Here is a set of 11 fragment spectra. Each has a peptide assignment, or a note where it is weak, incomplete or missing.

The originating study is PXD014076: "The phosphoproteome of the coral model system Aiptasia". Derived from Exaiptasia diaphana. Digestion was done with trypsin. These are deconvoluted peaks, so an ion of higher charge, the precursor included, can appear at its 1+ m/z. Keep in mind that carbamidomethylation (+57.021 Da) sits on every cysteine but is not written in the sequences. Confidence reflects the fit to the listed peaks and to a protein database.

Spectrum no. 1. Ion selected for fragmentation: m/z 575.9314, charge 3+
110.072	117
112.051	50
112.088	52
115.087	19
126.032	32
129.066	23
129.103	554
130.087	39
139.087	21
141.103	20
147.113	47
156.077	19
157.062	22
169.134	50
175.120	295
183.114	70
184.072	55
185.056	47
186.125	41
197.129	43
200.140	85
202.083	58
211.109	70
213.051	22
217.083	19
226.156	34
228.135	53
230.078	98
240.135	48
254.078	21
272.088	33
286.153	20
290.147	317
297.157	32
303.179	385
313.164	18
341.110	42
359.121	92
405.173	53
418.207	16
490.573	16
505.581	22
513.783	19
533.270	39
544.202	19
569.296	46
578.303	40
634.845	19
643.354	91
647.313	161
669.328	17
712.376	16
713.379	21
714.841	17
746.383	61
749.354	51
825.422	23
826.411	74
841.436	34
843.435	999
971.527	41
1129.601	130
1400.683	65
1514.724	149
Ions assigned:
175.120,y1
290.147,y2
405.173,y3
533.270,y4
647.313,y5
746.383,y6
843.435,y7
971.527,y8
1129.601,y10
228.135,b2
825.422,y7-H2O
826.411,y7-NH3
1400.683,y13-H3PO4
1514.724,y14-H3PO4
211.109,b2-NH3
297.157,b3-H3PO4
200.140,a2
169.134,internal-PV-CO
197.129,internal-PV
226.156,internal-KP
112.088,immonium R-NH3
Possible peptides:
  LNS(+79.97)SDSAKPVNKDDR (0.85)
  LNSS(+79.97)DSAKPVNKDDR (0.10)
Same sequence; the site is what is uncertain.

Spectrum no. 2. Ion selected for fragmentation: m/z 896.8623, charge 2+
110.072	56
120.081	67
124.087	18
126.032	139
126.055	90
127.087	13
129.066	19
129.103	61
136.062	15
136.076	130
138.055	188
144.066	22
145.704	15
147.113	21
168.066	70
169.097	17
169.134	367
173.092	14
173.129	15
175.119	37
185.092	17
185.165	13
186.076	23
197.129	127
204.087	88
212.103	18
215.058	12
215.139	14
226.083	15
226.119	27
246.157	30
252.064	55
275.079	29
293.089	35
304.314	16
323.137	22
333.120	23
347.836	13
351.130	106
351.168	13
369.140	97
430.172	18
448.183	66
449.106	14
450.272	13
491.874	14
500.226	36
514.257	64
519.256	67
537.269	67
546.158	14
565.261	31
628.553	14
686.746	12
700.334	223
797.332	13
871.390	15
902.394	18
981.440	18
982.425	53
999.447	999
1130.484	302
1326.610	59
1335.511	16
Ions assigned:
175.119,y1
246.157,y2
514.257,y4
700.334,y5
902.394,y7
999.447,y8
500.226,y8++
1130.484,y9
1326.610,y11
981.440,y8-H2O
982.425,y8-NH3
369.140,b4-H3PO4
449.106,b4-H2O
546.158,b5-H2O
565.261,b6-H3PO4
185.092,a2
169.134,internal-PV-CO
197.129,internal-PV
110.072,immonium H
Possible peptides:
  (-17.03)-QTSS(+79.97)PVMPSDWMHAR (0.70)
  (-17.03)-QT(+79.97)SSPVMPSDWMHAR (0.15)
  (-17.03)-QTS(+79.97)SPVMPSDWMHAR (0.10)
Same sequence; the site is what is uncertain.

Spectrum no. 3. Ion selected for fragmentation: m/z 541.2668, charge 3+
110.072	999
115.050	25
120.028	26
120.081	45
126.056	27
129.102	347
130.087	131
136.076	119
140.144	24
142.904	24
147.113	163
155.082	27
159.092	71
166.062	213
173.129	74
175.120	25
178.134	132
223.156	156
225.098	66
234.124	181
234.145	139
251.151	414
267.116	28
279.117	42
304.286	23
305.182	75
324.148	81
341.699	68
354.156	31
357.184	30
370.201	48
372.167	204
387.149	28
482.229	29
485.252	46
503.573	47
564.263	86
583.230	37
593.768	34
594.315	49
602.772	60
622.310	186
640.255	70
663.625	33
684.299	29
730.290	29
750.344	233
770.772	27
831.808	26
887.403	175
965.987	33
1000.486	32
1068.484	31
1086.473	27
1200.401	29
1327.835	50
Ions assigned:
147.113,y1
234.145,y2
305.182,y3
564.263,y6
750.344,y7
887.403,y8
1000.486,y9
503.573,y13+++
251.151,b2
485.252,b4
622.310,b5
129.102,y1-H2O
130.087,y1-NH3
234.124,b4-H2O++
223.156,a2
594.315,a5
225.098,internal-HS
324.148,internal-HW
354.156,internal-HSF-H2O
372.167,internal-HSF
110.072,immonium H
120.081,immonium F
159.092,immonium W
Possible peptides:
  LHSFHLHWGSDASK (0.99)

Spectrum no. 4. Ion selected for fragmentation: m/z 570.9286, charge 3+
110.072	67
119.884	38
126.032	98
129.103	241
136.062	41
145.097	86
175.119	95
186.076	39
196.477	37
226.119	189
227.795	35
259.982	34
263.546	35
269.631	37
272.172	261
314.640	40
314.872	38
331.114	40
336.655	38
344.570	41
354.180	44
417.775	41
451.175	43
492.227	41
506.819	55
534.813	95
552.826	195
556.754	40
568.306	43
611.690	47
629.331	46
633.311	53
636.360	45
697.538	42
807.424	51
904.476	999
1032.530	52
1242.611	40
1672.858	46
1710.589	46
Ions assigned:
175.119,y1
272.172,y2
636.360,y5
807.424,y7
904.476,y8
1032.530,y9
629.331,y11++
145.097,a2
226.119,internal-PQ
354.180,internal-PQQ
633.311,internal-PGNNHL
110.072,immonium H
Possible peptides:
  ATS(+79.97)NPQQPGNNHLPR (0.75)
  AT(+79.97)SNPQQPGNNHLPR (0.25)
Same sequence; the site is what is uncertain.

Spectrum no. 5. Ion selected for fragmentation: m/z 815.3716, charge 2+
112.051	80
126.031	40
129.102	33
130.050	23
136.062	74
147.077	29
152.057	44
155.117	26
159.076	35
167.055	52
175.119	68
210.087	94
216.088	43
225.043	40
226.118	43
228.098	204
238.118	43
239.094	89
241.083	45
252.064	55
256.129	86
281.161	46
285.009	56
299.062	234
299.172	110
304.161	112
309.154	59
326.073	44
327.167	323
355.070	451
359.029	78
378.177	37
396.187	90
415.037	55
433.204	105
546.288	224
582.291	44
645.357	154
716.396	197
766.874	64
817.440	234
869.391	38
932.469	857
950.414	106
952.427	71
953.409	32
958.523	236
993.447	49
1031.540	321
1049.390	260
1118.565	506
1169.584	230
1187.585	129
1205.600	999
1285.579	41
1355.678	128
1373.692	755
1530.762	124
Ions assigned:
175.119,y1
304.161,y2
433.204,y3
546.288,y4
645.357,y5
716.396,y6
817.440,y7
932.469,y8
1031.540,y9
1118.565,y10
1205.600,y11
159.076,b2
326.073,b3
1187.585,y11-H2O
1373.692,y13-H3PO4
228.098,b3-H3PO4
327.167,b4-H3PO4
Possible peptides:
  ASS(+79.97)VSSVDTAVLEER (0.95)

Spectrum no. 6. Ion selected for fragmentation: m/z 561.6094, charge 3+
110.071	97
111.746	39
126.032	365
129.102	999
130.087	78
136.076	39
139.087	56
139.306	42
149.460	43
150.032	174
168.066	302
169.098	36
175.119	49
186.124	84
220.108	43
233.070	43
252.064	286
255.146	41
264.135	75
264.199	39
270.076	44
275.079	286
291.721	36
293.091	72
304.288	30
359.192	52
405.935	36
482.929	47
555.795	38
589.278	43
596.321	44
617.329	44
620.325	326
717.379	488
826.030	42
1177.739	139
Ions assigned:
620.325,y6
717.379,y7
359.192,y7++
617.329,y12++
186.124,b2
129.102,y1-H2O
130.087,y1-NH3
169.098,b2-NH3
255.146,b3-H3PO4
136.076,immonium Y
Possible peptides:
  GKS(+79.97)PPGYKAPPTSSTK (0.90)

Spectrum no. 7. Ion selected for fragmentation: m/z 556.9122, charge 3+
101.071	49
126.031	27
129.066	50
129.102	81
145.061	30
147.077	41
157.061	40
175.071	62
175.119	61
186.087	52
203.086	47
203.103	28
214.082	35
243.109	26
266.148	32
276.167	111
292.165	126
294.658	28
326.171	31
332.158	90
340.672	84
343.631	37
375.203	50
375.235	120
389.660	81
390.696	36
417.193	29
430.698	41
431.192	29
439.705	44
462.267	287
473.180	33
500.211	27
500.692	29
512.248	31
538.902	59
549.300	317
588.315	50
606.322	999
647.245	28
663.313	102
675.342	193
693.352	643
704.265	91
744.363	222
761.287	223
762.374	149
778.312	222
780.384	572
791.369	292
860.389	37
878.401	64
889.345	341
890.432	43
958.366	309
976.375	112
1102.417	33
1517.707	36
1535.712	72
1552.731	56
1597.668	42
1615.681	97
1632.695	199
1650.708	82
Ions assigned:
175.119,y1
276.167,y2
375.235,y3
462.267,y4
549.300,y5
606.322,y6
693.352,y7
780.384,y8
390.696,y8++
292.165,b2
473.180,b3
647.245,b5
704.265,b6
761.287,b7
889.345,b8
976.375,b9
266.148,y5-H2O++
588.315,y6-H2O
294.658,y6-H2O++
675.342,y7-H2O
762.374,y8-H2O
890.432,y9-H2O
375.203,b3-H3PO4
343.631,b6-H2O++
663.313,b7-H3PO4
332.158,b7-H3PO4++
791.369,b8-H3PO4
878.401,b9-H3PO4
958.366,b9-H2O
439.705,b9-H3PO4++
1102.417,b11-H2O
145.061,internal-SG
147.077,internal-SS-CO
157.061,internal-SS-H2O
175.071,internal-SS
186.087,internal-GQ
243.109,internal-GGQ
101.071,immonium Q
Possible peptides:
  KYT(+79.97)SSGGQSSGSSVTR (0.75)
  KYTS(+79.97)SGGQSSGSSVTR (0.15)
  KYTSS(+79.97)GGQSSGSSVTR (0.05)
Same sequence; the site is what is uncertain.

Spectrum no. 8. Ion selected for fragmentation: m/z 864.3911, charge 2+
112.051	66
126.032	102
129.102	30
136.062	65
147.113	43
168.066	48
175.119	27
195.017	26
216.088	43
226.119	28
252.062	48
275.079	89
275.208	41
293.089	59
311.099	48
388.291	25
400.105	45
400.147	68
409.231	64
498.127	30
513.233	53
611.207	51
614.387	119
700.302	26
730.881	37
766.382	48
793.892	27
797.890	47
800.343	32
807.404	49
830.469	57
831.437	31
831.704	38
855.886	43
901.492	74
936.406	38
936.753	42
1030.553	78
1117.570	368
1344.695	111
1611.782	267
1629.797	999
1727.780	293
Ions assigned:
147.113,y1
275.208,y2
388.291,y3
614.387,y5
830.469,y7
901.492,y8
1030.553,y9
1117.570,y10
1344.695,y12
498.127,b4
611.207,b5
129.102,y1-H2O
400.147,b4-H3PO4
513.233,b5-H3PO4
800.343,b8-H3PO4
855.886,p-NH3++
1727.780,p
Possible peptides:
  S(+79.97)TDNLSEASEPELKK (0.85)
  ST(+79.97)DNLSEASEPELKK (0.10)
Same sequence; the site is what is uncertain.

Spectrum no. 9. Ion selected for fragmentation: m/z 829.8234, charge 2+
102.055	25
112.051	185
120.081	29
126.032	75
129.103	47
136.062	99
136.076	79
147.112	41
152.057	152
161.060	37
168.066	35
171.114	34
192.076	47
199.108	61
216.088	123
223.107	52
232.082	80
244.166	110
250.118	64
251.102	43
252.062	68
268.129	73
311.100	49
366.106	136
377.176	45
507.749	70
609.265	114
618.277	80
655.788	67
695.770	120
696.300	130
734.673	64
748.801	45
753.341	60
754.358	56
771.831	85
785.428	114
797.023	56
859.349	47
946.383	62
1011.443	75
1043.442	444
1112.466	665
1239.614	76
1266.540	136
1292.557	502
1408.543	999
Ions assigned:
147.112,y1
244.166,y2
609.265,y5
696.300,y6
859.349,y7
946.383,y8
1043.442,y9
1408.543,y12
251.102,b2
129.103,y1-H2O
1112.466,y10-H3PO4
655.788,y12-H3PO4++
695.770,y12-H2O++
223.107,a2
171.114,internal-PT-CO
199.108,internal-PT
366.106,internal-PTS(+79.97)
136.076,immonium Y
Possible peptides:
  YSPTS(+79.97)PSYSPTS(+79.97)PK (0.80)
  YSPTS(+79.97)PSYSPT(+79.97)SPK (0.10)
Same sequence; the site is what is uncertain.

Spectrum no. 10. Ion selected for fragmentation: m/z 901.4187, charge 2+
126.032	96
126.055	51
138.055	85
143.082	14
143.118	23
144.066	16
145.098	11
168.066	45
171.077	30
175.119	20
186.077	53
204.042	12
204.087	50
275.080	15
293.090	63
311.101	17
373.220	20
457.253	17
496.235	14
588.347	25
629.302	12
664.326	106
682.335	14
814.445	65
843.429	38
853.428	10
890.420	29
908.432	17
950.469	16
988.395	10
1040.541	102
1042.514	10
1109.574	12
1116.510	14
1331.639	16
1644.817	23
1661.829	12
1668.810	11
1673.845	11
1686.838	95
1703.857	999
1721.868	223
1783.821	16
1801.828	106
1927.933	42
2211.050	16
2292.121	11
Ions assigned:
175.119,y1
373.220,y3
588.347,y5
814.445,y7
1040.541,y9
496.235,b4
988.395,b8
664.326,b6-H3PO4
890.420,b8-H3PO4
1116.510,b10-H3PO4
1331.639,b12-H3PO4
1801.828,p
Possible peptides:
  (-17.03)-QPMRVS(+79.97)PEPESKPTR (0.99)

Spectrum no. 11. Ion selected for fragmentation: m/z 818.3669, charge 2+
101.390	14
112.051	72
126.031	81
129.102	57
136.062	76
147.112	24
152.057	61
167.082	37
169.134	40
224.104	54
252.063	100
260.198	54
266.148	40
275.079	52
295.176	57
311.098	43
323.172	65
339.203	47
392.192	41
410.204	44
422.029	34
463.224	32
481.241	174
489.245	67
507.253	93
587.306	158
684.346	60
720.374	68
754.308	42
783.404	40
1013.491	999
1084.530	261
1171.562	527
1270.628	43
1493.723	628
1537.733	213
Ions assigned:
147.112,y1
260.198,y2
587.306,y5
1013.491,y9
507.253,y9++
1084.530,y10
1171.562,y11
1270.628,y12
684.346,y13++
129.102,y1-H2O
Possible peptides:
  TS(+79.97)PVSAPSNQPDDIK (0.85)
  T(+79.97)SPVSAPSNQPDDIK (0.15)
Same sequence; the site is what is uncertain.